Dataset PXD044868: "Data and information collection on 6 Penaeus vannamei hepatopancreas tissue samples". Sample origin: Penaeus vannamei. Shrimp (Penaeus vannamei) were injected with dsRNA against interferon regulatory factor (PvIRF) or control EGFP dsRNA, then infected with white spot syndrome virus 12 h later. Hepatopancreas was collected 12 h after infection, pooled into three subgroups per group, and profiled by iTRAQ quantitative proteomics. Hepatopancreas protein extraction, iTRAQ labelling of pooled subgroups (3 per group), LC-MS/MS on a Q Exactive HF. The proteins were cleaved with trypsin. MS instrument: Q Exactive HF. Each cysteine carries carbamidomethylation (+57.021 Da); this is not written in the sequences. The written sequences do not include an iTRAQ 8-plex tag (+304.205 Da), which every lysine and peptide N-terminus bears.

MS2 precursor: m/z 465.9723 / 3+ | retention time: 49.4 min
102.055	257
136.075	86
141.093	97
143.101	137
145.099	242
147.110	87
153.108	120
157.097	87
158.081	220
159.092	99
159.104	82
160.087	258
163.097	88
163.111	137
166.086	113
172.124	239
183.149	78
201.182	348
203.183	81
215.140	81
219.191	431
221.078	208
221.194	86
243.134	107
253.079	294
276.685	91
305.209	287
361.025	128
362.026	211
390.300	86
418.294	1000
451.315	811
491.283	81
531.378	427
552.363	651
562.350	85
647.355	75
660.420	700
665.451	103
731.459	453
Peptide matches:
1. LIEALTK (high, 95%)
Modifications: only the fixed ones; Mass error: -0.5 ppm; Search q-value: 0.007; Measured neutral mass: 1394.895 Da
Identified fragments: 102.055 (E immonium); 215.140 (internal LT); 243.134 (internal IE); 276.685 (y2 2+); 305.209 (whole tag); 390.300 (a1); 418.294 (b1); 451.315 (y1); 531.378 (b2); 552.363 (y2); 660.420 (b3); 665.451 (y3); 731.459 (b4)